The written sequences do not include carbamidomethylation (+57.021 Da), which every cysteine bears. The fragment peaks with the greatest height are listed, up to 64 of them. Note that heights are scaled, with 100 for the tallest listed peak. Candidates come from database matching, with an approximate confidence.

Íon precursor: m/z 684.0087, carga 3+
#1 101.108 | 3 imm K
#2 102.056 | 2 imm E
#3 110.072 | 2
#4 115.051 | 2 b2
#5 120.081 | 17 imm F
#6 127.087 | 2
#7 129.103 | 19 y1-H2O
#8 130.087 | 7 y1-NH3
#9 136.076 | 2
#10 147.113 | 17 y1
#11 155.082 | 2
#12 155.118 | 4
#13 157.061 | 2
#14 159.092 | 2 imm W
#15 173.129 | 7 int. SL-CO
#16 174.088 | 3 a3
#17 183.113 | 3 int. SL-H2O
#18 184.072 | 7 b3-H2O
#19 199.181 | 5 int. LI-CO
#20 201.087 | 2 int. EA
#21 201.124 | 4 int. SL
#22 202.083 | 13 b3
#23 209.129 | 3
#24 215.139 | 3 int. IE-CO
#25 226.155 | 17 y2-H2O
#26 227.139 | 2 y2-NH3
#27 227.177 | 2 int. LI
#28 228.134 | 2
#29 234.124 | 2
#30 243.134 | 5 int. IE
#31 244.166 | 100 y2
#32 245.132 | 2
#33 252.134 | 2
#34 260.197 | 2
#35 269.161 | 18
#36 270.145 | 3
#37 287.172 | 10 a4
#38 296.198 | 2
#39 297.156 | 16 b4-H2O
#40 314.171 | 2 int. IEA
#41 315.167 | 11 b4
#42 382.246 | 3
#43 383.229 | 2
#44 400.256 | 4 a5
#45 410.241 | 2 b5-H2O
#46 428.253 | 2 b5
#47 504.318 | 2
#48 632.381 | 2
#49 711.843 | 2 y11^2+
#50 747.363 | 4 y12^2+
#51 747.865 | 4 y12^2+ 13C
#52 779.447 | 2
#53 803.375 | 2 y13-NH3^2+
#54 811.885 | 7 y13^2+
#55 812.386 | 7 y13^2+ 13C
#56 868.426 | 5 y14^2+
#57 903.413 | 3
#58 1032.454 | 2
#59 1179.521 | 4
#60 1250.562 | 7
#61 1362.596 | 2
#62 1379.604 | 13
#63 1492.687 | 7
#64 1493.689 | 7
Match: GGSLIEAFETWRSWADPK (very likely)
PTMs: none | Monoisotopic mass: 2048.9956 Da | Taxon: Homo sapiens | Precursor neutral mass: 2049.004 Da | Order taken from the database: F8-D16

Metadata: Species sampled: Homo sapiens. The sample: method: Q Exactive, LC-MS/MS. Proteolysis: trypsin. Fragmented using HCD.